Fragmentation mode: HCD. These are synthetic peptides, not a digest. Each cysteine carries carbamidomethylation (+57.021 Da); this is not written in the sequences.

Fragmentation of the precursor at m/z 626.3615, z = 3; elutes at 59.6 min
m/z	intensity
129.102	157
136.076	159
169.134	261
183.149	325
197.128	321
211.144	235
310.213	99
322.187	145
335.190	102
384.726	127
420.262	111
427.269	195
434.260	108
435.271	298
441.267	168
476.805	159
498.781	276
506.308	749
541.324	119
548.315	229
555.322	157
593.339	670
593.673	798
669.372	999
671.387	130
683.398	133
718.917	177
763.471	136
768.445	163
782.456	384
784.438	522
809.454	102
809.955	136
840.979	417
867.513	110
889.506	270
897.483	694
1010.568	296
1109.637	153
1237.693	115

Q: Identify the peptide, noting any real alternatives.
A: {"VPIMAKQVLDLYALFR": 0.99}

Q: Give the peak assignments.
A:
m/z 669.372: y5
m/z 593.673: y15^3+ iso1
m/z 506.308: y4
m/z 897.483: y7
m/z 593.339: y15^3+
m/z 784.438: y13^2+
m/z 840.979: y14^2+
m/z 782.456: y6
m/z 183.149: internal-PI-CO
m/z 197.128: b2
m/z 435.271: y3
m/z 1010.568: y8
m/z 889.506: y15^2+
m/z 169.134: a2
m/z 211.144: internal-PI
m/z 548.315: b10^2+
m/z 427.269: internal-AKQV
m/z 718.917: y12^2+
m/z 768.445: b7
m/z 136.076: Y immonium
m/z 555.322: y9^2+
m/z 1109.637: y9
m/z 322.187: y2
m/z 683.398: y11^2+
m/z 384.726: b7^2+
m/z 1237.693: y10
m/z 867.513: b8
m/z 434.260: b8^2+
m/z 335.190: y5^2+
m/z 310.213: b3